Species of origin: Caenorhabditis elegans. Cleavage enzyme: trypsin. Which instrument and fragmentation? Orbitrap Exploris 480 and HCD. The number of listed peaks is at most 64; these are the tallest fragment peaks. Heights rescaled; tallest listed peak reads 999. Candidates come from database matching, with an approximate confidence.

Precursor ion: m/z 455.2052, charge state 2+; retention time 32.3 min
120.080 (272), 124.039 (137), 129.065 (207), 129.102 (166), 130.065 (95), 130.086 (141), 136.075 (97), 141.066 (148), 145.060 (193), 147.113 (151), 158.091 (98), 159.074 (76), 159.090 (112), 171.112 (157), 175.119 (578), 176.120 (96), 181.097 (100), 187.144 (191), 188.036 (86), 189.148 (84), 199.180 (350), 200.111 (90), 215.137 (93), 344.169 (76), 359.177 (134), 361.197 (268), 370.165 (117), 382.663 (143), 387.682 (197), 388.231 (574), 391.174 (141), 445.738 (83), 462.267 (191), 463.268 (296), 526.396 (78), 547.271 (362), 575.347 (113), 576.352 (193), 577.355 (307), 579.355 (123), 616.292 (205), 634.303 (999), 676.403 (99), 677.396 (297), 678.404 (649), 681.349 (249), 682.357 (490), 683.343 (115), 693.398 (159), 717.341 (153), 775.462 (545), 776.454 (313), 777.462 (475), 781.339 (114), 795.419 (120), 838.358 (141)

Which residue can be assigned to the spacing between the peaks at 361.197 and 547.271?
Observed difference: 186.074. Matching residue: tryptophan (W). Residue mass: 186.079.

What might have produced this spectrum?
  AGM(+15.99)SWWR: 99%

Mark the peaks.
175.119 → y1
361.197 → y2
547.271 → y3
634.303 → y4
781.339 → y5
391.174 → y5^2
838.358 → y6
129.065 → b2
158.091 → y1-NH3
344.169 → y2-NH3
616.292 → y4-H2O
717.341 → y5-CH4SO
359.177 → y5-CH4SO^2
382.663 → y5-NH3^2
159.090 → imm(W)
176.120 → y1+i

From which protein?
Cytochrome b-c1 complex subunit 1, mitochondrial (ucr-1, P98080), residues 464 to 470.

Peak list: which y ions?
y1, y2, y3, y4, y5 and y6.

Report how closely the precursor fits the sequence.
Computed m/z 455.2054, giving -0.5 ppm error.